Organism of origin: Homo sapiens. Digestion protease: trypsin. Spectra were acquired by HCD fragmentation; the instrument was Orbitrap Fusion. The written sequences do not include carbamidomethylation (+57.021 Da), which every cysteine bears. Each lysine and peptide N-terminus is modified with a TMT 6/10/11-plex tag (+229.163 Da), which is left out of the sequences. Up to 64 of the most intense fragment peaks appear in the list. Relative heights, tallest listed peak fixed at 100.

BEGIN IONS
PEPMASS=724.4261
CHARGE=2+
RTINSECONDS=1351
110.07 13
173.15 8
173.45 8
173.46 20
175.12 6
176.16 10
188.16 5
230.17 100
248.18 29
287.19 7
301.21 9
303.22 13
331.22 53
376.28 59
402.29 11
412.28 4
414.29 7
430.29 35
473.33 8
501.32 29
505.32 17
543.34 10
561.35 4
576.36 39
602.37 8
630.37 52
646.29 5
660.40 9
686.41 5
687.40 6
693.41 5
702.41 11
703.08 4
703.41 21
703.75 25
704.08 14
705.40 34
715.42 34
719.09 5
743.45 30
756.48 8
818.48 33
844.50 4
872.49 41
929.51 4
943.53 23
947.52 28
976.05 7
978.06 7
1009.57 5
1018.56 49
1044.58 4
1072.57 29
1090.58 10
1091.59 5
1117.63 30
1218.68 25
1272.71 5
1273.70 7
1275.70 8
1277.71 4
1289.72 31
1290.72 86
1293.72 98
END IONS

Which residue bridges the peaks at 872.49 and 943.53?
The gap comes to 71.04. The residue that fits is alanine (A), residue mass 71.04.

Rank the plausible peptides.
TVAELEAEK
Match probability: 0.99

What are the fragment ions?
230.17  whole tag
303.22  a1
331.22  b1
376.28  y1
402.29  a2
412.28  b2-H2O
430.29  b2
473.33  a3
501.32  b3
505.32  y2
576.36  y3
602.37  a4
630.37  b4
705.40  y4
715.42  parent-H2O(2+)
743.45  b5
818.48  y5
844.50  a6
872.49  b6
929.51  y6-H2O
943.53  b7
947.52  y6
1018.56  y7
1044.58  a8
1072.57  b8
1117.63  y8

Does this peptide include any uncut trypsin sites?
It has none.

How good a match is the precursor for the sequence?
Computed m/z 724.4241, giving +2.8 ppm error.

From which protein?
NAD(P) transhydrogenase, mitochondrial (NNT, Q13423), residues 454 to 462.